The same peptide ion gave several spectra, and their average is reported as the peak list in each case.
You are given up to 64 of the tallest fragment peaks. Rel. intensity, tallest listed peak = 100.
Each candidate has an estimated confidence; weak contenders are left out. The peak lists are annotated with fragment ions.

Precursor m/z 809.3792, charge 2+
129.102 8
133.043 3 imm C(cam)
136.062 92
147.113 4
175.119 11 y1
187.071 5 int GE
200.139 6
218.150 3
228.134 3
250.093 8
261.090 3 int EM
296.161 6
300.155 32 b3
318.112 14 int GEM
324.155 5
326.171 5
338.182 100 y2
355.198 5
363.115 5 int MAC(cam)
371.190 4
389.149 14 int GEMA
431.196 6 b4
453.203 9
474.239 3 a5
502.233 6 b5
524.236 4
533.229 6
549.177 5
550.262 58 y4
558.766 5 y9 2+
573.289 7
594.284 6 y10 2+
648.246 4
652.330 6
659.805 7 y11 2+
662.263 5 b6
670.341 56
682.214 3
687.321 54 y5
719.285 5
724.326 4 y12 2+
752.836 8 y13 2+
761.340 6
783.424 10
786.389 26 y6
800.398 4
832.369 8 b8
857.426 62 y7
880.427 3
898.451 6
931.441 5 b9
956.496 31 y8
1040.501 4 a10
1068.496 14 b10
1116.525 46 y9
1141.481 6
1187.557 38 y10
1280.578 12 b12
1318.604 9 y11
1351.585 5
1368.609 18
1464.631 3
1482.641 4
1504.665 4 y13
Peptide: IGEMAC(cam)VAVHPDYR
Conf.: 0.99
Other candidates: -
PTMs: carbamidomethylation on C6
Calculated mass: 1616.7439 Da
Share of listed intensity explained: 66%
Cleavages seen: 12 of 13
Source protein: Amino-acid acetyltransferase (argA, P0A6C5)
Organism: Escherichia coli
Stretches of unproven order: P11-D12

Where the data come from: The sample analysed here came from Escherichia coli. Ions fragmented via HCD.